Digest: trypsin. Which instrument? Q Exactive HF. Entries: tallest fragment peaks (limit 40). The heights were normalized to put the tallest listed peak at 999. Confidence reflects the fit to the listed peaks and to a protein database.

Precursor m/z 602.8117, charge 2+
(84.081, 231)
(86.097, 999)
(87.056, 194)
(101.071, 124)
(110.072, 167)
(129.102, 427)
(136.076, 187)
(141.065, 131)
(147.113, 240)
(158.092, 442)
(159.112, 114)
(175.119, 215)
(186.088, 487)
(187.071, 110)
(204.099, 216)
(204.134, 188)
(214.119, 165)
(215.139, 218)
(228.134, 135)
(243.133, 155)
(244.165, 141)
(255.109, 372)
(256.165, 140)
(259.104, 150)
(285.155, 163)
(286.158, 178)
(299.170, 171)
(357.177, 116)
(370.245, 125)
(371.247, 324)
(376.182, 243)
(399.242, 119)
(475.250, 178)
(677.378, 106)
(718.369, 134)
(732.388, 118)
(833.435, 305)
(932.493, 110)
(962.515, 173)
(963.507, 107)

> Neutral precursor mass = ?
First m/z − 1.00728, then × 2: 1203.609 Da.

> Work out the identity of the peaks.
* 147.11 = y_1
* 204.13 = y_2
* 376.18 = y_4
* 475.25 = y_5
* 732.39 = y_8
* 833.44 = y_9
* 186.09 = b_2
* 129.10 = y_1-H2O
* 255.11 = b_3-H2O
* 87.06 = a_1
* 158.09 = a_2
* 256.17 = int(VVG)
* 84.08 = Imm-K-NH3

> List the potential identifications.
NASVTASVVGN[Deamidated]GK [confident]

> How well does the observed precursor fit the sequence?
The error is -0.6 ppm, given a calculated m/z of 602.8120.

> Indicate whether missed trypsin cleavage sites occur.
No missed cleavages.